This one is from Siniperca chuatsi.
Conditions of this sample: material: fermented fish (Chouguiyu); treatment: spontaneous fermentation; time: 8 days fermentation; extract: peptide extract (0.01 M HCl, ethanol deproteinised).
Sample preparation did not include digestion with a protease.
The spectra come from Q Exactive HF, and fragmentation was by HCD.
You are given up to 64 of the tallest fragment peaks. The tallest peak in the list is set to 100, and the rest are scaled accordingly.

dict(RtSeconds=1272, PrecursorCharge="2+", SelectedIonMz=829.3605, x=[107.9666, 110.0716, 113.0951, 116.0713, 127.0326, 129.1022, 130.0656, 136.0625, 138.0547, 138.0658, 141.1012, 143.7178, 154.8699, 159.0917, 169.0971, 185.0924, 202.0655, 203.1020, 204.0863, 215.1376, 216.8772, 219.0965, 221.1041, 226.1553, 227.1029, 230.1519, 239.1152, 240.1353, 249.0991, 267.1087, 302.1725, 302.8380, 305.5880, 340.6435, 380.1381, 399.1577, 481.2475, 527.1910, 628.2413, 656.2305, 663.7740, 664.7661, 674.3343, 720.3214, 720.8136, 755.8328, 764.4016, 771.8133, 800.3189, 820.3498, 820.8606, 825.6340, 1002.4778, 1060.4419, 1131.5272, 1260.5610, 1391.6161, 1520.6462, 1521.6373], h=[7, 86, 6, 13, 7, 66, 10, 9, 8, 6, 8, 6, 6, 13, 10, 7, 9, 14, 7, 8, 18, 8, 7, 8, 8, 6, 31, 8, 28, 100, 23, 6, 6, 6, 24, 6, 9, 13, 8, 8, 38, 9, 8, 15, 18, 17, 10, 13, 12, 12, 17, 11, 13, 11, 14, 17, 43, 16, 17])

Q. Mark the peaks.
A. 110.0716 -> imm. H | 219.0965 -> y2 | 239.1152 -> a2 | 249.0991 -> b2-H2O | 267.1087 -> b2 | 380.1381 -> b3-H2O | 527.1910 -> b4 | 628.2413 -> a5 | 656.2305 -> b5 | 663.7740 -> b11++ | 674.3343 -> y6 | 720.3214 -> b12++ | 755.8328 -> b13++ | 820.3498 -> prec-H2O++ | 820.8606 -> prec-NH3++ | 1002.4778 -> y9 | 1131.5272 -> y10 | 1260.5610 -> y11 | 1391.6161 -> y12 | 1520.6462 -> y13 | 1521.6373 -> y13 13C

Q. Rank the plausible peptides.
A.
  HEMEEAQERADIAE | confident, 99%

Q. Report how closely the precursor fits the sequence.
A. We calculate m/z 829.3598, so the error is +0.9 ppm.

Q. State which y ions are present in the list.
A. y2, y6, y9, y10, y11, y12 and y13.